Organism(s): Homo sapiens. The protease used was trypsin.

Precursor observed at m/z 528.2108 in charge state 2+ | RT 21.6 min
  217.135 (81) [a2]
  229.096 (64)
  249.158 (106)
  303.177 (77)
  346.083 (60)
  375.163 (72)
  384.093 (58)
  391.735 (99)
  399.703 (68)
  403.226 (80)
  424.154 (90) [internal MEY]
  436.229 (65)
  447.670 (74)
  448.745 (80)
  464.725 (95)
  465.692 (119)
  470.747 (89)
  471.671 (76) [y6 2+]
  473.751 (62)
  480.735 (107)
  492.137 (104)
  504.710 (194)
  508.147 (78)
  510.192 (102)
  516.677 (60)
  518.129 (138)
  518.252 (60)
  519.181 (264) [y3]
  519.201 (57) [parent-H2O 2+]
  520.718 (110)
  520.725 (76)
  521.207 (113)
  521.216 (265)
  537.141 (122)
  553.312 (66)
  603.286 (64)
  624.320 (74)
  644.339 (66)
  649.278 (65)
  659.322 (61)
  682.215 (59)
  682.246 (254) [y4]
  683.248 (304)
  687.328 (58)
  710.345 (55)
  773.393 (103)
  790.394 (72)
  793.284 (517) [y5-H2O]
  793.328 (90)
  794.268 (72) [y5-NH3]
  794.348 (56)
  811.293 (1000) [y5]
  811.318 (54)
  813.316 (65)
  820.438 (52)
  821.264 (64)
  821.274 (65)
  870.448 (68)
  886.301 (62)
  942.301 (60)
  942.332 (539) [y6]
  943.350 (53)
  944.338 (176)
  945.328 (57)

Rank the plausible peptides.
{"IMEYY[Phospho]EK": 0.95}

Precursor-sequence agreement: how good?
Error in ppm: -1.1 (calculated m/z 528.2114).

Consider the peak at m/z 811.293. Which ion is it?
Peak at m/z 811.293, assigned y5: the last 5 residues (EYYEK), charge 1+.

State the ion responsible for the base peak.
Peak at m/z 811.293, assigned y5: the last 5 residues (EYYEK), charge 1+.

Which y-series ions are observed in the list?
y3, y4, y5 and y6.